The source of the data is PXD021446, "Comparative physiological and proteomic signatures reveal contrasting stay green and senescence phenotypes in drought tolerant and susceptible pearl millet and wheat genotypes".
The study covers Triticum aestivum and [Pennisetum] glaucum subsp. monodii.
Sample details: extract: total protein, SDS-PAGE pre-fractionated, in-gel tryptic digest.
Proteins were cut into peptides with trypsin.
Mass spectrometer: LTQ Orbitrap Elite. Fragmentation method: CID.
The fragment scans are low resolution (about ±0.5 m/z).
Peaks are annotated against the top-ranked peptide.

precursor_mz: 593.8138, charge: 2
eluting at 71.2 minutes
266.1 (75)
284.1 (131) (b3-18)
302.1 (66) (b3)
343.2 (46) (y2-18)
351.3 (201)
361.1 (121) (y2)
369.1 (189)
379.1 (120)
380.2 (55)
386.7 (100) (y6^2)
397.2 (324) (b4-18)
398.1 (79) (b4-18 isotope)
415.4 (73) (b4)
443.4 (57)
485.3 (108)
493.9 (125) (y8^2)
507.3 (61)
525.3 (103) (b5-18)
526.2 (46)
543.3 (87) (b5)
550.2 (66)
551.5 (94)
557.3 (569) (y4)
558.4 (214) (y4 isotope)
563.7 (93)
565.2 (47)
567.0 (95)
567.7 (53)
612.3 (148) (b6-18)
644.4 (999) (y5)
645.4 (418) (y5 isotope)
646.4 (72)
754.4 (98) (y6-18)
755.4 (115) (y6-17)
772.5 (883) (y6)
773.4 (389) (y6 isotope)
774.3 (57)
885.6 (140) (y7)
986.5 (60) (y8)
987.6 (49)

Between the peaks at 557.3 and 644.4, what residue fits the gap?
The observed gap, 87.1, agrees with the residue mass of serine (S), 87.0.

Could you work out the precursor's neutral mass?
Neutral mass = 2 × (m/z − 1.00728) = 1185.613 Da.

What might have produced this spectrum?
EATIQSPVWR
Certainty: 99%

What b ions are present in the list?
b3, b4 and b5.

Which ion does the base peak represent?
That's y5 at m/z 644.4, in other words the last 5 residues (SPVWR), charge 1+.